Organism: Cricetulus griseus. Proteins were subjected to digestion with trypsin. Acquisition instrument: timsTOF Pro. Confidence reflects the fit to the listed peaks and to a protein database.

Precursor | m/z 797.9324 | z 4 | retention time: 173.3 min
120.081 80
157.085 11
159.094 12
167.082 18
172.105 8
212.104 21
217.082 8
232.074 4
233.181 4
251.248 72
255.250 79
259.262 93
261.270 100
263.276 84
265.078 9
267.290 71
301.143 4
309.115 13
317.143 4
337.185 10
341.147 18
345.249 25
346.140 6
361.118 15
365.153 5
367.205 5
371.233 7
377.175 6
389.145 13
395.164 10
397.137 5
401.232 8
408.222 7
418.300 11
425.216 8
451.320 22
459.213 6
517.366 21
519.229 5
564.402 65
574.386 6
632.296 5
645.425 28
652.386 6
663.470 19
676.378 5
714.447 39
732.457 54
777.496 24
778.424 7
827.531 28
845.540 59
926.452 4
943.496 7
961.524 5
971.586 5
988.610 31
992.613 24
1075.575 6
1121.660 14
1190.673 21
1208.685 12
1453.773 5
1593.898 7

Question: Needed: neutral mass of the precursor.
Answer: 3187.700 Da, which is the difference m/z − 1.00728 multiplied by 4.

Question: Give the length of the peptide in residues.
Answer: 23 residues long.

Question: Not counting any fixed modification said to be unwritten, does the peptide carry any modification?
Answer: Yes, as follows: a TMTpro tag on the N-terminus, carbamidomethylation on C15 and a TMTpro tag on K23.

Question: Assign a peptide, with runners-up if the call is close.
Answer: (tmtpro)-LVQSLFESIMSTQAC(cam)SNPNNVLK(tmtpro)
Assignment confidence: 99%
Close rivals: none

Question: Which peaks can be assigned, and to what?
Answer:
immonium F: 120.081
y2: 564.402
b5: 845.540
b4: 732.457
b4-H2O: 714.447
y6: 988.610
b5-H2O: 827.531
b3: 645.425
b6: 992.613
y1: 451.320
b2: 517.366
b8-H2O: 1190.673
y3: 663.470
b7: 1121.660
b8: 1208.685
b1: 418.300
int. PNNV: 425.216
y6-NH3: 971.586
int. STQ: 317.143